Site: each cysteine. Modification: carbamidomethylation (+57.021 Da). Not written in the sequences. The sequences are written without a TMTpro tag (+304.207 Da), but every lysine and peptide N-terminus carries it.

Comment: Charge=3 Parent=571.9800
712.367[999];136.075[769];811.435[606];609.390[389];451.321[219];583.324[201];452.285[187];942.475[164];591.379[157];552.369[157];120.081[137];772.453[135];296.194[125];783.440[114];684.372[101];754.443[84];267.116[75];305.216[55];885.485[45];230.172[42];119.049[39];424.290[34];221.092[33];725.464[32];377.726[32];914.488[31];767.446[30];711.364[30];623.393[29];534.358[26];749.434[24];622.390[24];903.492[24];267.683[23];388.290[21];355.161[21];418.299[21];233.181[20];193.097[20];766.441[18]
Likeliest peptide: FMEVMYGTK
Match confidence: confident
Molecular formula: C66[13C]14H126N12[15N]4O20S2
Calculated mass: 1712.9127 Da
Error: +3.2 ppm
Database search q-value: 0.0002
Protein match: Endothelin-converting enzyme 1 (ECE1, P42892)
Protein positions: 417-425
Organism: Homo sapiens
Observed mass: 1712.918 Da
Peak labels: imm(F) (120.081), imm(Y) (136.075), internal YG-CO (193.097), internal YG (221.092), y2-H2O++ (267.683), y3-H2O++ (296.194), tag ion (305.216), y4-H2O++ (377.726), a1 (424.290), y1 (451.321), b1 (452.285), y2-H2O (534.358), y2 (552.369), b2 (583.324), y3-H2O (591.379), y3 (609.390), a3 (684.372), b3 (712.367), y4-H2O (754.443), y4 (772.453), a4 (783.440), b4 (811.435), y5-H2O (885.485), y5 (903.492), a5 (914.488), b5 (942.475)

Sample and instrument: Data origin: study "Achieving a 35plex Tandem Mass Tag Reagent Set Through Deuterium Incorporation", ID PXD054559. The analysed material came from Homo sapiens. Sample conditions: material: cells. Cleavage enzyme: trypsin. The method of fragmentation was HCD.